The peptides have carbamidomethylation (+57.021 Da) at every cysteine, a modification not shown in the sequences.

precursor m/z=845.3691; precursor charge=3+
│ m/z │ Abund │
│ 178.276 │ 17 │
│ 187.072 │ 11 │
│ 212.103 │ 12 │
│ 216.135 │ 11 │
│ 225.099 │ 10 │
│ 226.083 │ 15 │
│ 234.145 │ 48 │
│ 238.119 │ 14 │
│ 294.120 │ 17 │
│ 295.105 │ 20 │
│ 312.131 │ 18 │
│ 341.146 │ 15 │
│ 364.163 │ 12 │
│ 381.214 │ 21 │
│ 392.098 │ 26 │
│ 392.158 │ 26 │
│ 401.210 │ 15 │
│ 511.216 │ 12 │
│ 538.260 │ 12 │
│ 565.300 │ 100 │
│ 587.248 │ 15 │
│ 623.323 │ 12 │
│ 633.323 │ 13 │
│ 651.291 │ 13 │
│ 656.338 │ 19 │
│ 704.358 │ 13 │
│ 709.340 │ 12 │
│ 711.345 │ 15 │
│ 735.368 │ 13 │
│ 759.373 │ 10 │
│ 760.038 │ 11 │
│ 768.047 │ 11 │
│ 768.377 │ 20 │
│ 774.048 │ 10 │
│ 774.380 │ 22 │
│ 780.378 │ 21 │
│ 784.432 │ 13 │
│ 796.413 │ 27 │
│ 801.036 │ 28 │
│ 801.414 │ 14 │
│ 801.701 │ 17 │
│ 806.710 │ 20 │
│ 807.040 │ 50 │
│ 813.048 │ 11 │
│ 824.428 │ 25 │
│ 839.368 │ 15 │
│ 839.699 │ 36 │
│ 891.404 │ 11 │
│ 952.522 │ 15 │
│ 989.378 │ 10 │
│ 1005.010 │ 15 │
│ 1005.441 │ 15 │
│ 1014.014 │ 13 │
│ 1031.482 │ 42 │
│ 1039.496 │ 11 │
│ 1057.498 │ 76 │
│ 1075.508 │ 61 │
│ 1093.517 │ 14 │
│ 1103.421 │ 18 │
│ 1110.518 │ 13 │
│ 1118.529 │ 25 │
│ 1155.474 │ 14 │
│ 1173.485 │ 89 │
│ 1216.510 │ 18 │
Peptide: unassigned
Observed mass: 2533.085 Da

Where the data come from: Species listed for the study: Saccharomyces cerevisiae and Homo sapiens. Experimental condition: extract: phosphopeptides (Fe(III)-IMAC enrichment). Run on Orbitrap Fusion Lumos.